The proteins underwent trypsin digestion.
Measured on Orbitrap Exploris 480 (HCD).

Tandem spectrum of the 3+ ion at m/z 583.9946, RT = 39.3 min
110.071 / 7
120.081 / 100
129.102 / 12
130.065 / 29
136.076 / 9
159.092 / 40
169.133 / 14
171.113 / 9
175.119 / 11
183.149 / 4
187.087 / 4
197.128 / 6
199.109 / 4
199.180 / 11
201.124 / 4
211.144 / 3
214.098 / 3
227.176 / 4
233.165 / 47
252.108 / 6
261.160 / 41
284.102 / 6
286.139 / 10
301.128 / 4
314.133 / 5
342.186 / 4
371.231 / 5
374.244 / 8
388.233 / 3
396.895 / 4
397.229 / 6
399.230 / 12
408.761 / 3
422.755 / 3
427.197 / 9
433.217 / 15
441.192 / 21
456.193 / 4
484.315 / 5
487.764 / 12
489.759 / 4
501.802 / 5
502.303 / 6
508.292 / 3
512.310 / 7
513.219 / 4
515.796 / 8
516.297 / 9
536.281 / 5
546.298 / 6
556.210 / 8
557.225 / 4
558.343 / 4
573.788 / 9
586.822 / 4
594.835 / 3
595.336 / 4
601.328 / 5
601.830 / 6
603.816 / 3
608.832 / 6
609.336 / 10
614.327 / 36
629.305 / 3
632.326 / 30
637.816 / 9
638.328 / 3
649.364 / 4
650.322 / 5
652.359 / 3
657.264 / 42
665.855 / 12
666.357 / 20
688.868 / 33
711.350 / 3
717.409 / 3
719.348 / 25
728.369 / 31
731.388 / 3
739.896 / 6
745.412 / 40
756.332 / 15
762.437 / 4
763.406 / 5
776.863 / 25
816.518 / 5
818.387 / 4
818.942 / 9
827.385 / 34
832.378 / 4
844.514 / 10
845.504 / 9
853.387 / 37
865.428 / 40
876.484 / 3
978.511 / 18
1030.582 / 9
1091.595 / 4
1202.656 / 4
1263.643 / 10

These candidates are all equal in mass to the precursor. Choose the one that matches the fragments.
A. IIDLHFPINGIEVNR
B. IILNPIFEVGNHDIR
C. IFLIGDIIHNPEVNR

It's C: IFLIGDIIHNPEVNR.

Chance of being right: 99%
Peak labels: 110.071 Imm-H, 120.081 Imm-F, 171.113 internal-IG, 175.119 y1, 199.180 internal-LI-CO, 227.176 internal-LI, 233.165 a2, 252.108 internal-HN, 261.160 b2, 286.139 internal-IGD, 374.244 b3, 388.233 y3, 433.217 y7^2, 489.759 y8^2, 546.298 y9^2, 603.816 y10^2, 614.327 y5, 632.326 y11^2, 688.868 y12^2, 728.369 y6, 745.412 y13^2, 818.942 y14^2, 865.428 y7, 978.511 y8, 1091.595 y9, 1263.643 y11
Likely also present: IKRPSYVWWNFPVTDYCR [z=4] - 441.192 y3, 657.264 y5, 756.332 y6, 853.387 y7, 1030.582 b8